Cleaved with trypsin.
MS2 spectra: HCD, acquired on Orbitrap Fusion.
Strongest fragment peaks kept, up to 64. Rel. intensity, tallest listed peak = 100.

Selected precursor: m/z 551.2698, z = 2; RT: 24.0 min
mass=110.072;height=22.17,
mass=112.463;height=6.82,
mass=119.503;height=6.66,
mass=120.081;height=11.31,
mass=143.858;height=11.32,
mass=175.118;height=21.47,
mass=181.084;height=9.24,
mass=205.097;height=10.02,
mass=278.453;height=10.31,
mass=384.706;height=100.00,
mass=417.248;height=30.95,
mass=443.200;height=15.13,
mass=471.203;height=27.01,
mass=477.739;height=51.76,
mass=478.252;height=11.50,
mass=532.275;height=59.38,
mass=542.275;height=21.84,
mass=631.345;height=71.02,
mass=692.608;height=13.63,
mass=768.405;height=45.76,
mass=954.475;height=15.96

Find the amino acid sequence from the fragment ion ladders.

Taking the precursor at m/z 551.2698 with its charge of 2+, we get a neutral mass of 1100.525 Da.

y series from the C-terminal end, starting value H2O + H+ (19.018):
y1 175.118: +156.100 = R
y3 417.248: +242.130 = a mass that would fit E + L/I, or K + N
y4 532.275: +115.027 = D
y5 631.345: +99.070 = V
y6 768.405: +137.060 = H
y(n) 954.475: +186.070 = a mass that would fit W, or A + D, or E + G
What remains between the final y ion and the whole peptide (MH+)? 147.06 = F

For the b series, read from the N-terminus and start from a proton (1.007):
b2 205.097: +204.090 = a mass that would fit F + G
b4 471.203: +266.106 = a mass that would fit E + H

Between the cleavages of b 205.097 and y 954.475, by the precursor mass: 57.03 = G
Between the cleavages of b 205.097 and y 768.405, by the precursor mass: 129.04 = E

So far the sequence reads FGEHVD[242.130]R, with masses in place of the unread parts.

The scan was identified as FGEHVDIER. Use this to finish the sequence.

The gap of 242.130 is IE, calculated 242.127.
Calculated mass 1100.525 Da; observed 1100.525 Da.

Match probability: 99%
What each peak is: [(110.072, "Imm-H"), (120.081, "Imm-F"), (175.118, "y1"), (205.097, "b2"), (384.706, "y6++"), (417.248, "y3"), (471.203, "b4"), (477.739, "y8++"), (532.275, "y4"), (631.345, "y5"), (768.405, "y6"), (954.475, "y8")]